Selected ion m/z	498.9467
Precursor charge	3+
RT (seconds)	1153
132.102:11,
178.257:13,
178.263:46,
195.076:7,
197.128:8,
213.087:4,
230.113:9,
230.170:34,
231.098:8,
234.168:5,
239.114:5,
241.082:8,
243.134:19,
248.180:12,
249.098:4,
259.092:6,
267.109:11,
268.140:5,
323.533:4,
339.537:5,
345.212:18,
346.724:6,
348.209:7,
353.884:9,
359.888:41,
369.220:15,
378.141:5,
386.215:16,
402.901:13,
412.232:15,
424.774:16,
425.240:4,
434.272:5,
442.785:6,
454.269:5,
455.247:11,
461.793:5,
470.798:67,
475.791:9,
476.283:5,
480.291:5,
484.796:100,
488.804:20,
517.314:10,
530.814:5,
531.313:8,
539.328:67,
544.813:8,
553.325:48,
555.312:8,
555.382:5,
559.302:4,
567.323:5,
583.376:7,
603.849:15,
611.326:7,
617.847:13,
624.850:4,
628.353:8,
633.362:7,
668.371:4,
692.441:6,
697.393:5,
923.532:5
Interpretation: TQRPQK[TMT6plex]HEEL (prob. 99%)
Modified residues: a TMT 6/10/11-plex tag on K6 | Molecular formula: C61[13C]4H108N19[15N]O20 | Matched intensity: 36% | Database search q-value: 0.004
Ion assignments:
b6++	484.796
b7++	553.325
whole tag	230.170
y2-H2O	243.134
b3	386.215
b8++	617.847
y1	132.102
b2	230.113
b6-H2O++	475.791
b7-NH3++	544.813
y7++	555.312
y8++	633.362
b5	611.326
internal PQK[TMT6plex]	583.376
y9++	697.393
b6-NH3++	476.283
b2-NH3	213.087
y8-NH3++	624.850

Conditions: Sample: Cricetulus griseus. Sample details: tmt channels: CHO-K1-IgG cells, CHL-YN-IgG cells, lung tissue (triplicates); fraction: 24. The peptides come from proteins digested with trypsin. Mass spectrometer Orbitrap Fusion Lumos, fragmentation HCD.